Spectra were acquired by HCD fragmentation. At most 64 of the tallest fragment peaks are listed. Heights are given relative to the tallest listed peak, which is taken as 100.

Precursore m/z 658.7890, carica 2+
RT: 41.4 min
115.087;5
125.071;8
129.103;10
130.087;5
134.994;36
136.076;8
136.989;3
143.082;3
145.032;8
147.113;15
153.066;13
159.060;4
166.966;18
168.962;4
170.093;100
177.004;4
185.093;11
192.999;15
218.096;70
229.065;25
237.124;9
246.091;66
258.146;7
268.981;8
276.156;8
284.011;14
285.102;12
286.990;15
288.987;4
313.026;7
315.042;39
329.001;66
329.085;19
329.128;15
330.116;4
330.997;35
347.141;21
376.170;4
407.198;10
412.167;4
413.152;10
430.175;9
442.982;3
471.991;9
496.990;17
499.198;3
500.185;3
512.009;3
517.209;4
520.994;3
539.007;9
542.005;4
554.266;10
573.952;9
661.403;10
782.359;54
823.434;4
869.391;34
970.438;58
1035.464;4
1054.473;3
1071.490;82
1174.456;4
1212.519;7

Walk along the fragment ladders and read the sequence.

The precursor is at m/z 658.7890, its charge is 2+, and its neutral mass is 1315.563 Da.

Start at 19.018 (water plus a proton) and follow the y series from the C-terminus:
y1 147.113: +128.095 = K
y2 276.156: +129.043 = E
y3 407.198: +131.042 = M
y4 554.266: +147.068 = F
y6 782.359: +228.093 = possibly D + L/I, or E + V, or M + P, or N + N
y7 869.391: +87.032 = S
y8 970.438: +101.047 = T
y9 1071.490: +101.052 = T
From the last y ion to the intact peptide (MH+): 245.08 = possibly M + N

b ladder, starting at 1.007 for a proton, read from the N-terminus:
b2 246.091: +245.084 = possibly M + N
b3 347.141: +101.050 = T

Putting the steps together: <245.084>TTS<228.093>FMEK. This is not a full sequence.

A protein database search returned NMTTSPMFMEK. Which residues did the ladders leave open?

The gap of 245.084 is NM, calculated 245.083.
The gap of 228.093 is PM, calculated 228.093.
Total: 1315.561 Da calculated, 1315.563 Da from the precursor.

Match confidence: very strong, 99%
Identified fragments: 1071.490 (y9), 218.096 (a2), 246.091 (b2), 970.438 (y8), 782.359 (y6), 869.391 (y7), 229.065 (b2-NH3), 347.141 (b3), 147.113 (y1), 329.128 (b3-H2O), 185.093 (internal-SP), 129.103 (y1-H2O), 407.198 (y3), 554.266 (y4), 430.175 (b4-H2O), 276.156 (y2), 258.146 (y2-H2O), 130.087 (y1-NH3), 330.116 (b3-NH3), 517.209 (b5-H2O), 376.170 (internal-PMF)